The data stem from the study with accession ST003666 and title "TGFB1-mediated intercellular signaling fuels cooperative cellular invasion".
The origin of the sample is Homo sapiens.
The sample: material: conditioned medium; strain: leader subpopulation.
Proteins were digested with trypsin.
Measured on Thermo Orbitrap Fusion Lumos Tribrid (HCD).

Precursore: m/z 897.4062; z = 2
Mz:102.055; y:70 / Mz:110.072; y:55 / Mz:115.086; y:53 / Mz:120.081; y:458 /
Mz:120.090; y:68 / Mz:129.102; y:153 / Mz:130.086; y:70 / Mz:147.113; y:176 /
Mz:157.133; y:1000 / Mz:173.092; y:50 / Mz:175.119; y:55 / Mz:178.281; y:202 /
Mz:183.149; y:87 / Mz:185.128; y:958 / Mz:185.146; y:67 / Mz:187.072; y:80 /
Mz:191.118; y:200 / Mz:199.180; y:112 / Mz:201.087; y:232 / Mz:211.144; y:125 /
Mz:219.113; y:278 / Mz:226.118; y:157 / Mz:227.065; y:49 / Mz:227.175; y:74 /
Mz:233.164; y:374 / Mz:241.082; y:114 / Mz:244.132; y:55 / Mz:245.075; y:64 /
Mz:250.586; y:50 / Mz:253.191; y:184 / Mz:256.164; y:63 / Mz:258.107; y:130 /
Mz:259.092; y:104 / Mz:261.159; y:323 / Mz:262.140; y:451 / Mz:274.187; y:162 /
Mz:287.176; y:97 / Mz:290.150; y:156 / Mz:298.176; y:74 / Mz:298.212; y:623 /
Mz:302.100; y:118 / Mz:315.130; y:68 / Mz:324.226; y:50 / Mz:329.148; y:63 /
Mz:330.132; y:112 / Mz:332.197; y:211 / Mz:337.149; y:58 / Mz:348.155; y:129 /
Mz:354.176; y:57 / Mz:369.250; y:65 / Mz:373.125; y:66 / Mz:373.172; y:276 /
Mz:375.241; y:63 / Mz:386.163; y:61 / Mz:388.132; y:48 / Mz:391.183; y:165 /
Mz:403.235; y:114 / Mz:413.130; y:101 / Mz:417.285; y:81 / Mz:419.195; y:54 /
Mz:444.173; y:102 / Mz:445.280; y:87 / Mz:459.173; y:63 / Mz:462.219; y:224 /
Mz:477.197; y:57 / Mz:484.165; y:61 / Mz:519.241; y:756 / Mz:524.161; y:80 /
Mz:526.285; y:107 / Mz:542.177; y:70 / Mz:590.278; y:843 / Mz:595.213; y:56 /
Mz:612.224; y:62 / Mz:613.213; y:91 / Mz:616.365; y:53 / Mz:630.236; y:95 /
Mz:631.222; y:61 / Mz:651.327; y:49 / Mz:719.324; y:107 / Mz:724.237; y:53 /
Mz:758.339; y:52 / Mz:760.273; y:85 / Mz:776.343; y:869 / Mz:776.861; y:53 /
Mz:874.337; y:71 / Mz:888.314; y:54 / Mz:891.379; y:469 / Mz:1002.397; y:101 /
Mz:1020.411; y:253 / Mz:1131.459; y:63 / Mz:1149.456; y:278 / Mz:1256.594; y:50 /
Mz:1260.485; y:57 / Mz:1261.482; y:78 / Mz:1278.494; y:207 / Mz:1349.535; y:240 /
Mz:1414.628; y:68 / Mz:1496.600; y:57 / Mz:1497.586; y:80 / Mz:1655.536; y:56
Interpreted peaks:
147.113 → y1
262.140 → y2
391.183 → y3
462.219 → y4
519.241 → y5
590.278 → y6
719.324 → y7
776.343 → y8
1020.411 → y10
1149.456 → y11
1278.494 → y12
1349.535 → y13
1496.600 → y14
185.128 → b2
298.212 → b3
445.280 → b4
129.102 → y1-H2O
130.086 → y1-NH3
244.132 → y2-H2O
373.172 → y3-H2O
758.339 → y8-H2O
874.337 → y9-NH3
1002.397 → y10-H2O
1260.485 → y12-H2O
1261.482 → y12-NH3
157.133 → a2
417.285 → a4
173.092 → AE-CO internal
187.072 → GE internal
191.118 → FA-CO internal
199.180 → LL-CO internal
201.087 → AE internal
219.113 → FA internal
227.065 → ED-H2O internal
227.175 → LL internal
233.164 → LF-CO internal
241.082 → EE-H2O internal
245.075 → ED internal
258.107 → GEA internal
259.092 → EE internal
261.159 → LF internal
302.100 → EDG internal
315.130 → GEAG internal
329.148 → EAGA internal
330.132 → AEE internal
332.197 → LFA internal
348.155 → FAE internal
388.132 → EEE internal
459.173 → AEEE internal
477.197 → FAEE internal
102.055 → immonium E
120.081 → immonium F
Suggested sequence: ALLFAEEEDGEAGAEDK
Match confidence: 0.99
Also possible: -
Chemical formula: C76H116N18O32; Theoretical neutral mass: 1792.8003 Da; Precursor mass error: -1.4 ppm; Explained intensity: 74%; Cleavages seen: 14 of 16; Source protein: Neurosecretory protein VGF (VGF, O15240); Protein's organism: Homo sapiens; Measured neutral mass: 1792.798 Da; Stretches of unproven order: A1-L2, E8-D9